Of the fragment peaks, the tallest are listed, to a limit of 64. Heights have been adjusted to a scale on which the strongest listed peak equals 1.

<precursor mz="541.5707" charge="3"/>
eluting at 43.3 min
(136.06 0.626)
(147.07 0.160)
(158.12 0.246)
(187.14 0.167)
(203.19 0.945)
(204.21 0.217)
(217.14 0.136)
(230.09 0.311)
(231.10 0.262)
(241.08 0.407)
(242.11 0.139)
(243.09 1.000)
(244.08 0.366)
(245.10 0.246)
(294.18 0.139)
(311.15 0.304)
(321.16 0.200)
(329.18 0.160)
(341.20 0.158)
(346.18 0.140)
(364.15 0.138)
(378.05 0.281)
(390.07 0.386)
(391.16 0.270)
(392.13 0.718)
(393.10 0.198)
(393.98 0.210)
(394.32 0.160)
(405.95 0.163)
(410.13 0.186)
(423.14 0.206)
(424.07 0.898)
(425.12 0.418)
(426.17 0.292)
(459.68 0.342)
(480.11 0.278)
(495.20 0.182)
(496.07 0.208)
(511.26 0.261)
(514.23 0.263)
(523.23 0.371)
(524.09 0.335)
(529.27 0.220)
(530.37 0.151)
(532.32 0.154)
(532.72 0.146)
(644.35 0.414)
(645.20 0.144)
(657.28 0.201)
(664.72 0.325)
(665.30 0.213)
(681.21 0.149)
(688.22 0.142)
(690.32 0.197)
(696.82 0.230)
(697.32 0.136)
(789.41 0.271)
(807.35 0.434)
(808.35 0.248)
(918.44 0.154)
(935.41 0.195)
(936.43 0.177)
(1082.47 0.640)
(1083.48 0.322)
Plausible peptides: {"MVYM(ox)FQYDSTHGK": "90%", "M(ox)VYMFQYDSTHGK": "5%"}
Modified residues: oxidation on M4; Calculated mass: 1621.6905 Da; Precursor error: -0.1 ppm; Matched intensity: 32%; Bond coverage: 9 of 12; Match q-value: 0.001; Protein's organism: Homo sapiens; Measured neutral mass: 1621.690 Da; Residues whose order the peaks leave open: M1-V2, S9-T10, H11-G12
Fragment annotation (top candidate): {"Y immonium": 136.06, "y1": 147.07, "y2-NH3": 187.14, "a2": 203.19, "y3": 341.20, "b3": 393.98, "y5-H2O": 511.26, "b4-H2O": 523.23, "y5": 529.27, "y6": 644.35, "y6 13C": 645.20, "b5": 688.22, "y11++": 696.82, "y7": 807.35, "y7 13C": 808.35, "y8": 935.41, "y9": 1082.47, "y9 13C": 1083.48}

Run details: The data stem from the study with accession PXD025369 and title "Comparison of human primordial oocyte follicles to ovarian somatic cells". Sample source (organism): Homo sapiens. Guanidine hydrochloride lysis, LysC/trypsin digestion, C18 desalting; label-free DDA on EASY-nLC 1200 with 50-cm C18 column coupled to Orbitrap Eclipse, HCD fragmentation with ion trap detection. The sample: clinical group: ovarian surgery patients. Digestion enzyme: trypsin. These are HCD spectra acquired on Orbitrap Eclipse. MS2 resolution: low (0.5 m/z tolerance).